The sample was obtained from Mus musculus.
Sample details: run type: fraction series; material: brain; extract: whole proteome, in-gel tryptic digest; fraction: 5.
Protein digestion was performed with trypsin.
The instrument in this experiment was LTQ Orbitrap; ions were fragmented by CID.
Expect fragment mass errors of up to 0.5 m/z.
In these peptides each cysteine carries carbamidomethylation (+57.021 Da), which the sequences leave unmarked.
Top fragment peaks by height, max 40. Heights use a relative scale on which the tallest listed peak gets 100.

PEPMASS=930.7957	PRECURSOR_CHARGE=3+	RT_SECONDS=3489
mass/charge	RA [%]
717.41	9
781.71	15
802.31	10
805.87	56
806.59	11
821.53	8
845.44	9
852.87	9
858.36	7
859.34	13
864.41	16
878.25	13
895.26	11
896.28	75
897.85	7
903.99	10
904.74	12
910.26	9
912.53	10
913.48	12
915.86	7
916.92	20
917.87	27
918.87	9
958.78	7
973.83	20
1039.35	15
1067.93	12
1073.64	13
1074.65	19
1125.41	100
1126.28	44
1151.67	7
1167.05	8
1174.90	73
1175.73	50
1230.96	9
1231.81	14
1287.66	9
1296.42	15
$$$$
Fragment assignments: y10 at 1074.65 | y13(2+) +PVY at 717.41 | y14(2+) +K at 781.71 | y16(2+) +AA at 852.87 | y17(2+) +E at 916.92 | y19(2+) +MI at 1039.35 | y20(2+) +G at 1067.93 | y21(2+) +N[Deamidated] at 1125.41 | y22(2+) +V at 1174.90 | y24(3+) +EI at 864.41 | b16(2+) at 859.34 | y8 or b8 at 845.44 | y18(2+) or b18(2+) at 973.83
Match: AEEIVN[Deamidated]GMIEAAKPVYTQDCPLAAAK
Confidence: 65%